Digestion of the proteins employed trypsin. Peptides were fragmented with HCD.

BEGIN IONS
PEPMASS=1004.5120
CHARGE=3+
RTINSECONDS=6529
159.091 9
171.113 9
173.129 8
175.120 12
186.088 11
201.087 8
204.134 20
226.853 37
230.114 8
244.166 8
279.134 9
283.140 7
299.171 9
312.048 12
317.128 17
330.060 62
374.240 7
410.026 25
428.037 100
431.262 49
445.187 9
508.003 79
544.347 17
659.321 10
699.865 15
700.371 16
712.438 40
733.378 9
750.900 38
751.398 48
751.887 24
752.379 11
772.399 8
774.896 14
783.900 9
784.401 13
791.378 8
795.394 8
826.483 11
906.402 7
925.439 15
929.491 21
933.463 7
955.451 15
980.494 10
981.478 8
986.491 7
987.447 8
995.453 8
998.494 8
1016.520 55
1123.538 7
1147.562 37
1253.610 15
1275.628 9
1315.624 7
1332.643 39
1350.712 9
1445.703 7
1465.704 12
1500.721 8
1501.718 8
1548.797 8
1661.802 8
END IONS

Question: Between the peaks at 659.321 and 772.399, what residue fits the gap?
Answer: A residue mass of 113.084, that of leucine or isoleucine (L/I), matches the observed gap of 113.078.

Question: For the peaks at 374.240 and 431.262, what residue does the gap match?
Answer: They sit 57.022 apart, and that matches glycine (G) (residue mass 57.021).

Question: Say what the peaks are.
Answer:
| m/z | ion |
|---|---|
| 204.134 | y2 |
| 283.140 | internal NPA |
| 299.171 | internal LGQ |
| 317.128 | b3 |
| 374.240 | y4 |
| 431.262 | y5 |
| 445.187 | b4 |
| 544.347 | y6 |
| 659.321 | b6 |
| 712.438 | y8 |
| 733.378 | b13^2 |
| 772.399 | b7 |
| 774.896 | b14-H2O^2 |
| 783.900 | b14^2 |
| 784.401 | b14^2 iso1 |
| 826.483 | y9 |
| 929.491 | y10 |
| 998.494 | b18^2 |
| 1016.520 | y11 |
| 1147.562 | y12 |
| 1275.628 | y13 |
| 1315.624 | y14-NH3 |
| 1332.643 | y14 |
| 1350.712 | b12 |
| 1548.797 | b14-H2O |
| 1661.802 | y17 |

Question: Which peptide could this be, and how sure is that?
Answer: {"MGQQTLLLTHNIDTLGQMSCNPAIGGIGK": "firm, 99%"}

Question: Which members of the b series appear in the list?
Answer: b3, b4, b6, b7, b12, b13, b14 and b18.

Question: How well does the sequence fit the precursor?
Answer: With a calculated m/z of 1004.5086, the error comes to +3.4 ppm.

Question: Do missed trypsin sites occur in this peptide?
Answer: The peptide contains none.

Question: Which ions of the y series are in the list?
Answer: y2, y4, y5, y6, y8, y9, y10, y11, y12, y13, y14 and y17.